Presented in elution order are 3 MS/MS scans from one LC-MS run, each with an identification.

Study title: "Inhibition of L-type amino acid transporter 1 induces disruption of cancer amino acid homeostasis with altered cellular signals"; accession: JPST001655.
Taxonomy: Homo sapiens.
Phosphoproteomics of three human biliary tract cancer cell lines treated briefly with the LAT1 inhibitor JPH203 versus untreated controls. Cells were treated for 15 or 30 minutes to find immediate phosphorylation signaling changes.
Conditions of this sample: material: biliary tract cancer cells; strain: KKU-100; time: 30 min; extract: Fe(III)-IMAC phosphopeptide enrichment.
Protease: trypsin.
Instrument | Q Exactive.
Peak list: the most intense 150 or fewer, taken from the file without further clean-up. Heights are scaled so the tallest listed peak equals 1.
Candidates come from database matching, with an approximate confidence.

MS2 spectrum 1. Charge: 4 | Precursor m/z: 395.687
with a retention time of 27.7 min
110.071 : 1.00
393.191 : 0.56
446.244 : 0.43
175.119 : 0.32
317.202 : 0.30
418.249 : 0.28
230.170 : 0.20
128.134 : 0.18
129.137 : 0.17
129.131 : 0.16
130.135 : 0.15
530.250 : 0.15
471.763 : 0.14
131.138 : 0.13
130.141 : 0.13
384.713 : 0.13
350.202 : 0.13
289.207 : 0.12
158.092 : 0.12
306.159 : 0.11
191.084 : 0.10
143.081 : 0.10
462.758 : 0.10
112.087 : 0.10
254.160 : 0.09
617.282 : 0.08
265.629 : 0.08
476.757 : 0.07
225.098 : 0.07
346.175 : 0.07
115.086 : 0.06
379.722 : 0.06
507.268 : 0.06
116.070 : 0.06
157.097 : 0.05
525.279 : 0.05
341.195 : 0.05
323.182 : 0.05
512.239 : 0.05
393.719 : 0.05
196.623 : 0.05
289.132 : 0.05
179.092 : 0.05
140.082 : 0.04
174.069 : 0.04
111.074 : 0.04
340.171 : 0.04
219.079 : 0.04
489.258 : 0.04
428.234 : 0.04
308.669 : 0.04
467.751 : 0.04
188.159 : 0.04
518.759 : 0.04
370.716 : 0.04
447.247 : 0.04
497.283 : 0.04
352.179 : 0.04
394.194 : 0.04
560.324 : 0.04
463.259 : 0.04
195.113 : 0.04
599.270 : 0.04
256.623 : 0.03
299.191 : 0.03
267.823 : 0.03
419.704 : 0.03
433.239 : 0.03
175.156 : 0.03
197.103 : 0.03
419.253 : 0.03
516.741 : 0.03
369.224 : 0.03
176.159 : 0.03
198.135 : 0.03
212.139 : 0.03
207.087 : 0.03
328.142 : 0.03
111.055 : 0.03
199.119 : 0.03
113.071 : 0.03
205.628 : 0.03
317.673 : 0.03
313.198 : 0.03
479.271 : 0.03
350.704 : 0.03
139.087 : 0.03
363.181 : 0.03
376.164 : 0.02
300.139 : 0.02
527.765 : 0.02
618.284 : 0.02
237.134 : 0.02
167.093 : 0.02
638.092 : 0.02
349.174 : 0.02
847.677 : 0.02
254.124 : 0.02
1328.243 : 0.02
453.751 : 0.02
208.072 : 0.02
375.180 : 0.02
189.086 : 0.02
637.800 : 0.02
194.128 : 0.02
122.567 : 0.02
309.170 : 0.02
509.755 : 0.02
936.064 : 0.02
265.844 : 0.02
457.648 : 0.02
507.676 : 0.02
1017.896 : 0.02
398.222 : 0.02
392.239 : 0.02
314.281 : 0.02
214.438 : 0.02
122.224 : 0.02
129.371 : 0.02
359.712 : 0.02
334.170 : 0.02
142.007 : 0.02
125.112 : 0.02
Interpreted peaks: 175.119 = y1; 306.159 = y2; 393.191 = y3; 530.250 = y4; 265.629 = y4 2+; 617.282 = y5; 317.202 = b1; 446.244 = b2; 350.202 = b4 2+; 158.092 = y1-NH3; 289.132 = y2-NH3; 375.180 = y3-H2O; 376.164 = y3-NH3; 512.239 = y4-H2O; 256.623 = y4-H2O 2+; 599.270 = y5-H2O; 300.139 = y5-H2O 2+; 518.759 = y9-H3PO4 2+; 428.234 = b2-H2O; 341.195 = b4-H2O 2+; 384.713 = b5-H3PO4 2+; 433.239 = b6-H3PO4 2+; 476.757 = b7-H3PO4 2+; 516.741 = b7-H2O 2+; 289.207 = a1; 418.249 = a2; 191.084 = internal SM-CO; 197.103 = internal SH-CO; 207.087 = internal SH-H2O; 219.079 = internal SM; 225.098 = internal SH; 254.160 = internal PR; 110.071 = immonium H; 112.087 = immonium R-NH3; 230.170 = whole tag; 128.134 = reporter ion; 129.131 = reporter ion; 129.137 = reporter ion; 130.135 = reporter ion; 130.141 = reporter ion; 131.138 = reporter ion; 111.074 = immonium H isotope; 350.704 = b4 2+ isotope; 394.194 = y3 isotope; 419.253 = a2 isotope; 447.247 = b2 isotope; 618.284 = y5 isotope
Candidate peptides:
#1 [+229.1629]-SEPRS[+79.9663]PSHSMR (prob. 0.95)
Molecular formula: C58[13C]4H104N20[15N]O23PS | Monoisotopic mass: 1578.7177 Da | Order not fixed by the main ion series: P3-R4, S5-P6

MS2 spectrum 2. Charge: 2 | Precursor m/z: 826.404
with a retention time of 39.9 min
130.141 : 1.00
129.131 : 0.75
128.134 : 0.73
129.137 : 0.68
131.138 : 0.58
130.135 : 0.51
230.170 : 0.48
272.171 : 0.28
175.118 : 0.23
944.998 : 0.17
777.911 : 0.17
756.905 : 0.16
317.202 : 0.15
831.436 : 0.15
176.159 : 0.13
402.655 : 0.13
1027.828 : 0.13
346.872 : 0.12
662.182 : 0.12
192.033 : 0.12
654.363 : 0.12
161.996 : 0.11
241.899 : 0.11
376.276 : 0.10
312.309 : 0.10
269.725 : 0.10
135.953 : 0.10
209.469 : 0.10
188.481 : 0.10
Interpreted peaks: 175.118 = y1; 272.171 = y2; 654.363 = y5; 317.202 = b1; 831.436 = b7; 230.170 = whole tag; 128.134 = reporter ion; 129.131 = reporter ion; 129.137 = reporter ion; 130.135 = reporter ion; 130.141 = reporter ion; 131.138 = reporter ion
Candidate peptides:
#1 [+229.1629]-SVGSVGDS[+79.9663]PREPR (prob. 0.90)
Molecular formula: C62[13C]4H112N20[15N]O26P | Monoisotopic mass: 1650.7930 Da | Order not fixed by the main ion series: V2-D7, P9-E11

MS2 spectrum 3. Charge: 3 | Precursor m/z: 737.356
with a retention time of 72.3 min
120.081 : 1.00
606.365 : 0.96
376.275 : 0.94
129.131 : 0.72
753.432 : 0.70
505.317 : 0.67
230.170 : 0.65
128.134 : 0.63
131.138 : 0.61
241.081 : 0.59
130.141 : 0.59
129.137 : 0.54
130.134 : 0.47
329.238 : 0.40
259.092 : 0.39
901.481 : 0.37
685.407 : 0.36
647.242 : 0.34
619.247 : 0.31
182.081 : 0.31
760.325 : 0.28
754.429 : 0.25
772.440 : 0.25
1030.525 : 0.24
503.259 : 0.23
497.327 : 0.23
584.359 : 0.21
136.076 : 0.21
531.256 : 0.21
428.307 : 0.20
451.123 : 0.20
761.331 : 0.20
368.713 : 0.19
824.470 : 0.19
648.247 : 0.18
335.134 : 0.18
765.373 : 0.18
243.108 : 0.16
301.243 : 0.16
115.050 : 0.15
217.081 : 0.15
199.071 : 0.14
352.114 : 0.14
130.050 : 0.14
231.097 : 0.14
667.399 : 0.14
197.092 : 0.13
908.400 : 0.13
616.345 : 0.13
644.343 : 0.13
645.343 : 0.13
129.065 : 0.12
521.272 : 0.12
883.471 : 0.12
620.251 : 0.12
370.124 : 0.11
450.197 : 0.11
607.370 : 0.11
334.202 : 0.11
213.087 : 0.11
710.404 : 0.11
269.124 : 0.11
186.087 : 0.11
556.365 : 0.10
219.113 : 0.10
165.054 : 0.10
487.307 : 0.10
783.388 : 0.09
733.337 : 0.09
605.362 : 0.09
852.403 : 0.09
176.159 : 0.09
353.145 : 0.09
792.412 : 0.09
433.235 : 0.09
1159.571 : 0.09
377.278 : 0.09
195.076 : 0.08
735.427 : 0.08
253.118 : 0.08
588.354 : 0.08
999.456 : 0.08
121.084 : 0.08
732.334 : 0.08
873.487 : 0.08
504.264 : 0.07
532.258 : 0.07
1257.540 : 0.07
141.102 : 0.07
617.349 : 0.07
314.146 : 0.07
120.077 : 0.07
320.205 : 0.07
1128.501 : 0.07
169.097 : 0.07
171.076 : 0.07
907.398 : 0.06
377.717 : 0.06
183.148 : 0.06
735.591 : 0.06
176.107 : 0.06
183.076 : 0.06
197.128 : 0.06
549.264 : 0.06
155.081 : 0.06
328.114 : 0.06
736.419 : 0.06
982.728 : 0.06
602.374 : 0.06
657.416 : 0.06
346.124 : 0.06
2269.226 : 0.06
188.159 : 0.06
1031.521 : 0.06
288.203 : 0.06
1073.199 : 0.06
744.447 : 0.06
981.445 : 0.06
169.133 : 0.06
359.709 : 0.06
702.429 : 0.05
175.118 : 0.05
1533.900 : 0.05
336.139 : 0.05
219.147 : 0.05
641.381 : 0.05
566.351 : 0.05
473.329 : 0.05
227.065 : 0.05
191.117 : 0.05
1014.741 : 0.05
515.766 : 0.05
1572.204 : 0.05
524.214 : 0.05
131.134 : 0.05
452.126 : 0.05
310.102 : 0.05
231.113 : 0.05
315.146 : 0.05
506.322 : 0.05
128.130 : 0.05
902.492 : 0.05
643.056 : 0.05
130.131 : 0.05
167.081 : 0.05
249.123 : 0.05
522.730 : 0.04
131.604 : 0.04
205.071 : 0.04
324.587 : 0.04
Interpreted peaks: 376.275 = y1; 505.317 = y2; 606.365 = y3; 753.432 = y4; 824.470 = y5; 329.238 = b1; 428.307 = b2; 783.388 = b5; 999.456 = b7; 1128.501 = b8; 1257.540 = b9; 487.307 = y2-H2O; 588.354 = y3-H2O; 735.427 = y4-H2O; 497.327 = b3-H3PO4; 584.359 = b4-H3PO4; 685.407 = b5-H3PO4; 765.373 = b5-H2O; 772.440 = b6-H3PO4; 852.403 = b6-H2O; 901.481 = b7-H3PO4; 981.445 = b7-H2O; 1030.525 = b8-H3PO4; 1159.571 = b9-H3PO4; 301.243 = a1; 191.117 = internal AF-CO; 199.071 = internal SE-H2O; 213.087 = internal TE-H2O; 217.081 = internal SE; 219.113 = internal AF; 231.097 = internal TE; 231.113 = internal FT-H2O; 241.081 = internal EE-H2O; 249.123 = internal FT; 259.092 = internal EE; 328.114 = internal SEE-H2O; 346.124 = internal SEE; 120.081 = immonium F; 230.170 = whole tag; 128.130 = reporter ion; 128.134 = reporter ion; 129.131 = reporter ion; 129.137 = reporter ion; 130.131 = reporter ion; 130.134 = reporter ion; 130.141 = reporter ion; 131.134 = reporter ion; 131.138 = reporter ion; 121.084 = immonium F isotope; 377.278 = y1 isotope; 506.322 = y2 isotope; 607.370 = y3 isotope; 754.429 = y4 isotope; 902.492 = b7-H3PO4 isotope; 1031.521 = b8-H3PO4 isotope
Candidate peptides:
#1 [+229.1629]-VVS[+79.9663]STSEEEEAFTEK[+229.1629] (prob. 0.85)
#2 [+229.1629]-VVSST[+79.9663]SEEEEAFTEK[+229.1629] (prob. 0.05)
#3 [+229.1629]-VVSS[+79.9663]TSEEEEAFTEK[+229.1629] (prob. 0.05)
Molecular formula: C86[13C]8H151N18[15N]2O38P | Monoisotopic mass: 2209.0445 Da | Order not fixed by the main ion series: S3-T5, S6-E7